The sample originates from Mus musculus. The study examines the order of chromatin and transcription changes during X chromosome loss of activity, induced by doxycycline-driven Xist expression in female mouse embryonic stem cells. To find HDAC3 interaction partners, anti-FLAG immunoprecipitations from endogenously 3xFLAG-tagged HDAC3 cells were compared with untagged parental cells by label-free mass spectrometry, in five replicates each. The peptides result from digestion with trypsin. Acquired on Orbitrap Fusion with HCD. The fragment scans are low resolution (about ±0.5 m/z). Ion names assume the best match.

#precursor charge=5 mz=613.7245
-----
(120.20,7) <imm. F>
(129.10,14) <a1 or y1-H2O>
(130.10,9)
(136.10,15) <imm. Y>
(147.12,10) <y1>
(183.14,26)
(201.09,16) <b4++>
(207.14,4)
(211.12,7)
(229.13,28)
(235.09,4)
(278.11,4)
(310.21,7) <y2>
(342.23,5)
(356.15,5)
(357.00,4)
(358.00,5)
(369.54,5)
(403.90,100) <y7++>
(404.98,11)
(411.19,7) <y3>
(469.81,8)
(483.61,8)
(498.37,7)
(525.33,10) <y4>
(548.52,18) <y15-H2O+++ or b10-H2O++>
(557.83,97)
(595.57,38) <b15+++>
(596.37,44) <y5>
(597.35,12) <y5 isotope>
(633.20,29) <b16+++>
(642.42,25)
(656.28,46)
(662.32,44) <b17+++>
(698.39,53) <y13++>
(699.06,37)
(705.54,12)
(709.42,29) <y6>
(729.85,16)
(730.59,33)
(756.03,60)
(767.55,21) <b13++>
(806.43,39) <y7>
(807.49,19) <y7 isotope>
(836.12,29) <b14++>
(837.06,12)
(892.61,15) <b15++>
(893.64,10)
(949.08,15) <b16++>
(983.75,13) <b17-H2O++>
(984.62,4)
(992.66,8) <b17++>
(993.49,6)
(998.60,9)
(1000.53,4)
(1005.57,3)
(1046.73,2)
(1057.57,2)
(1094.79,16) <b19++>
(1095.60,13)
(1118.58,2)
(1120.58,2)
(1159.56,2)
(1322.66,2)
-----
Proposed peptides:
1. RGEGKPLEVFQYEHILSFGAPLANTYK: high
Molecular formula: C142H214N36O40; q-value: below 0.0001; Source protein: Unconventional myosin-X (Myo10, F8VQB6); Neutral mass: 3063.586 Da; Order taken from the database: R1-G4, K5-E13, F18-G19